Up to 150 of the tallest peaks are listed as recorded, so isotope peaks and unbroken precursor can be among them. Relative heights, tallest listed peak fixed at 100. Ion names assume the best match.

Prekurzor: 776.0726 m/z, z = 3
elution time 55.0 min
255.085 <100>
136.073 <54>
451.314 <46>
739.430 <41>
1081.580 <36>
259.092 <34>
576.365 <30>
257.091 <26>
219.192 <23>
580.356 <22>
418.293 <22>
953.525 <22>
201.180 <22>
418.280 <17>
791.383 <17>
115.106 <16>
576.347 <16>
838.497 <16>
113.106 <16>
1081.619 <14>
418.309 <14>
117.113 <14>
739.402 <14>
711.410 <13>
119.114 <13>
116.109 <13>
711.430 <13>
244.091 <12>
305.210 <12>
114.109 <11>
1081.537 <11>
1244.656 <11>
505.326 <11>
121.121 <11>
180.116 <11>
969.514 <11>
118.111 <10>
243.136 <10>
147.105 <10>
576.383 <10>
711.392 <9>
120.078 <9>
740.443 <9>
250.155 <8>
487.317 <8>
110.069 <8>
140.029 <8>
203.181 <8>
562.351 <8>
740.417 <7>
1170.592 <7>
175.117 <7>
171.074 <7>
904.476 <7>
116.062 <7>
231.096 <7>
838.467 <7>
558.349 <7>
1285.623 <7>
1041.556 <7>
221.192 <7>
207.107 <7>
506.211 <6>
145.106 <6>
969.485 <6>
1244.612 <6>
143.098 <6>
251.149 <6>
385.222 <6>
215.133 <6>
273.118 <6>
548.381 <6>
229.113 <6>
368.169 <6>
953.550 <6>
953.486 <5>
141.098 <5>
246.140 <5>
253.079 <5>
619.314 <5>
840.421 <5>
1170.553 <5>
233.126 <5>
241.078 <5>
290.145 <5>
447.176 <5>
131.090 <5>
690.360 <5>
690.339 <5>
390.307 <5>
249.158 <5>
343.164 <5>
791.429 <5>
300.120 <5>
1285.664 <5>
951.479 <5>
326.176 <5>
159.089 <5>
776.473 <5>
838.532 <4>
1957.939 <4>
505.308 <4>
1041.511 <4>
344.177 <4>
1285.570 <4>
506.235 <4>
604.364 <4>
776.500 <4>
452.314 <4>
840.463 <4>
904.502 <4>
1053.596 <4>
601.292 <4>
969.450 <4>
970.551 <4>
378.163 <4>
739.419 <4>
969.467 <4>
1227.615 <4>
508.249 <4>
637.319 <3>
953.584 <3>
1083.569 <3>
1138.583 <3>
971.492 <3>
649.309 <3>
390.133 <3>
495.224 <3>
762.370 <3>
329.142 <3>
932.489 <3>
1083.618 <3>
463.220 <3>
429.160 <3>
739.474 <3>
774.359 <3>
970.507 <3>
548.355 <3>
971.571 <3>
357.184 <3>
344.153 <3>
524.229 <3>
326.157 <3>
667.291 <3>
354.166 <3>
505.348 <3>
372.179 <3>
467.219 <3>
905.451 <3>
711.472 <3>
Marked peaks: y1 451.314 | y2 580.356 | y3 711.410 | y5 969.485 | b1 418.293 | b2 505.326 | b3 576.365 | b4 739.430 | b5 838.497 | b6 953.525 | b7 1081.580 | b8 1244.656 | y2-H2O 562.351 | y5-H2O 951.479 | b2-H2O 487.317 | b3-H2O 558.349 | b8-NH3 1227.615 | a1 390.307 | a3 548.381 | a4 711.430 | int. IEE-H2O 354.166 | int. IEE 372.179 | int. YVD 378.163 | int. EEM 390.133 | imm. Y 136.073 | cleaved tag 305.210 | reporter ion 113.106 | reporter ion 114.109 | reporter ion 115.106 | reporter ion 116.109 | reporter ion 117.113 | reporter ion 118.111 | reporter ion 119.114 | reporter ion 121.121 | y1 M+1 452.314
What it could be:
1. (itraq8)-ISAYVDQYIEEMEK(itraq8): almost certain, 99%
Molecular formula: C90[13C]14H164N22[15N]2O33S
Theoretical neutral mass: 2325.2024 Da
Precursor error: -2.8 ppm
Explained intensity: 38%
Cleavages seen: 12 of 13
Observed mass: 2325.196 Da

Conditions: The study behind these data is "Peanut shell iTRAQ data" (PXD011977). Sample source (organism): Arachis hypogaea. Sample details: run type: fraction series; material: shell; extract: high-pH reversed-phase peptide fraction; itraq channels: mixed treatment conditions. Proteins were subjected to digestion with trypsin. The mass spectrometer used for acquisition was TripleTOF 5600.